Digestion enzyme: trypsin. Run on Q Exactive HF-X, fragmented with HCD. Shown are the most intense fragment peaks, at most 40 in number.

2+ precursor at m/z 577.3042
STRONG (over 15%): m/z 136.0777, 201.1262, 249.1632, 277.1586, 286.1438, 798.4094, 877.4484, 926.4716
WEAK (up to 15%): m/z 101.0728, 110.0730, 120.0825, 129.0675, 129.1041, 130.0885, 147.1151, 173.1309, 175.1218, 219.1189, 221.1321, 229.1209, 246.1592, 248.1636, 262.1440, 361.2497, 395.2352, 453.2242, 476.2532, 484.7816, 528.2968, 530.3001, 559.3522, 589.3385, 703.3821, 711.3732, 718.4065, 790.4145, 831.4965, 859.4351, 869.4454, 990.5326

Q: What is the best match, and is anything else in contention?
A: {"YISSNLTEAR": "99%"}

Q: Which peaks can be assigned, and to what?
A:
imm Y 136.0777
internal IS-CO 173.1309
y1 175.1218
internal IS 201.1262
y2 246.1592
a2 249.1632
b2 277.1586
y4 476.2532
y5 589.3385
y6 703.3821
y7 790.4145
y8-H2O 859.4351
y8 877.4484
y9 990.5326